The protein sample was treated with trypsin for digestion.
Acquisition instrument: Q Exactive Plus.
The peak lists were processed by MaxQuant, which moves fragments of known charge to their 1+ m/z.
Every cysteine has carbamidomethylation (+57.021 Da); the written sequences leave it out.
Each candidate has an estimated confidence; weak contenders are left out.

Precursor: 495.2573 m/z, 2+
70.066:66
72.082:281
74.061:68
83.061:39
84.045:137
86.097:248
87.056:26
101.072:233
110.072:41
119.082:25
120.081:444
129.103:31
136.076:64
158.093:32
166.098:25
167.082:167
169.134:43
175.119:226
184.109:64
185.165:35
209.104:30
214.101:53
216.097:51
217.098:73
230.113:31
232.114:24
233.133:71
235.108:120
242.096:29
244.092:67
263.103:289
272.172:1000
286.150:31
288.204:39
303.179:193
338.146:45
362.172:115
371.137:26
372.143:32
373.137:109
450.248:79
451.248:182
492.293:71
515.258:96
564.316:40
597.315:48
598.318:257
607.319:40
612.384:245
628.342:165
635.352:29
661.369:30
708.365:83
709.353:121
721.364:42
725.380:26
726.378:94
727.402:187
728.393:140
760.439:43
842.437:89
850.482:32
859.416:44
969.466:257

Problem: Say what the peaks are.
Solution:
| m/z | ion |
|---|---|
| 272.17 | y2 |
| 120.08 | imm(F) |
| 263.10 | b2 |
| 72.08 | imm(V) |
| 86.10 | imm(L/I) |
| 101.07 | imm(Q) |
| 175.12 | y1 |
| 628.34 | y5 |
| 84.05 | imm(Q-NH3) |
| 235.11 | a2 |
| 362.17 | b3 |
| 515.26 | y4 |
| 842.44 | y7 |
| 244.09 | int QD |
| 70.07 | imm(P) |
| 216.10 | int QD-CO |
| 158.09 | y1-NH3 |

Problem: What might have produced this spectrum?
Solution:
1. FDVLQDPR: almost certain